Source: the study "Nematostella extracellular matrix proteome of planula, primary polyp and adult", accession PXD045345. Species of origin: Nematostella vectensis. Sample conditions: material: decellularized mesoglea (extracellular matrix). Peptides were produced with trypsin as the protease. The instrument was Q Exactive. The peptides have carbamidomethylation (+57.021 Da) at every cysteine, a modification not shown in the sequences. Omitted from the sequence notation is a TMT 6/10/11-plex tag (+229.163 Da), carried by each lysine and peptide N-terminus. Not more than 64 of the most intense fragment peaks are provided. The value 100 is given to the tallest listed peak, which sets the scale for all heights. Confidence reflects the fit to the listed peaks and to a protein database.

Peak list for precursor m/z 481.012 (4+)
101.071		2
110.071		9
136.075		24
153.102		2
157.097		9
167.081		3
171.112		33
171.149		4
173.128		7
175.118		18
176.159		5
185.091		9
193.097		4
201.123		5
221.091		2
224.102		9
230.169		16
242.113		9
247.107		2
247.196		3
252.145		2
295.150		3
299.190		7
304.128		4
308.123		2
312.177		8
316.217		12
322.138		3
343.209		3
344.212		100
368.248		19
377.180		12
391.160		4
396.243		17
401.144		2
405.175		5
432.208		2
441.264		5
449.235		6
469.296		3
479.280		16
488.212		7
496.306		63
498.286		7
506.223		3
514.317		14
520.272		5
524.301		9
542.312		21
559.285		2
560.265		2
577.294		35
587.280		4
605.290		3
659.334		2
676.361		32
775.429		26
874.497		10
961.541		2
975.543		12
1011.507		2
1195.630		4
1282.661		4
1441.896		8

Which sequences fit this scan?
NPTPSGYTVVVGAHHR
Confidence: confident

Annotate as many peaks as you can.
110.071: imm H, 136.075: imm Y, 157.097: int VG, 167.081: int PS-H2O, 173.128: int TV-CO, 175.118: y1, 185.091: int PS, 193.097: int GY-CO, 201.123: int TV, 221.091: int GY, 224.102: int PSG-H2O, 230.169: intact tag, 242.113: int PSG, 295.150: y2-NH3, 304.128: int GYT-H2O, 308.123: int SGY, 312.177: y2, 316.217: a1, 322.138: int GYT, 344.212: b1, 405.175: int PSGY, 432.208: y3-NH3, 441.264: b2, 449.235: y3, 506.223: int PSGYT, 514.317: a3, 520.272: y4, 524.301: b3-H2O, 542.312: b3, 560.265: y5-NH3, 577.294: y5, 605.290: int PSGYTV, 659.334: y6-NH3, 676.361: y6, 775.429: y7, 874.497: y8, 975.543: y9, 1195.630: y11, 1282.661: y12

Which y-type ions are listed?
y1, y2, y3, y4, y5, y6, y7, y8, y9, y11 and y12.

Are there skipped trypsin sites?
No missed cleavages.